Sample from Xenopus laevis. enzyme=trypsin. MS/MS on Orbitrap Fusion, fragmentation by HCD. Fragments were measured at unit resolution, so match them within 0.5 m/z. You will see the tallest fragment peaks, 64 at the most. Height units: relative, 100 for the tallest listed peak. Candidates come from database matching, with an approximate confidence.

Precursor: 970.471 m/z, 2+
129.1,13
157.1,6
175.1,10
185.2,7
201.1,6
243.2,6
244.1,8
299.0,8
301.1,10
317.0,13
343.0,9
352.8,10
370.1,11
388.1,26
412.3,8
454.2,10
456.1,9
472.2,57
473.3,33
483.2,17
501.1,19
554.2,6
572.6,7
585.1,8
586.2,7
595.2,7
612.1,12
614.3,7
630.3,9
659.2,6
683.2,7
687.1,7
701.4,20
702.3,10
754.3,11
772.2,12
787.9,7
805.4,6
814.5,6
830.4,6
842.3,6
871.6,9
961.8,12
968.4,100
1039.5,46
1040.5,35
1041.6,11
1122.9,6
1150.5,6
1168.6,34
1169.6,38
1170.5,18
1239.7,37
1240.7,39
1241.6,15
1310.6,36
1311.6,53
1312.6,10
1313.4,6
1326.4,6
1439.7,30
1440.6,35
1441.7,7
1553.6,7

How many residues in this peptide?
It contains 20 residues.

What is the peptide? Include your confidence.
SGGDALEAAEAPANTLPAER
Assignment confidence: 99%

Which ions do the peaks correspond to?
968.4 = y9 | 472.2 = y4 | 1039.5 = y10 | 1239.7 = y12 | 1310.6 = y13 | 1040.5 = y10 isotope | 1440.6 = a16 | 1168.6 = y11 | 1439.7 = y14 | 388.1 = b5 | 701.4 = b8 | 501.1 = b6 | 483.2 = b6-H2O | 317.0 = b4 | 612.1 = b7-H2O | 772.2 = b9 | 370.1 = b5-H2O | 754.3 = b9-H2O | 454.2 = y4-H2O | 175.1 = y1 | 702.3 = b8 isotope | 630.3 = b7 | 871.6 = y8 | 585.1 = y5 or y11++ | 299.0 = b4-H2O | 683.2 = b8-H2O | 157.1 = y1-H2O | 1150.5 = y11-H2O

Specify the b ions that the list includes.
b4, b5, b6, b7, b8 and b9.

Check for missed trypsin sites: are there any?
It has none.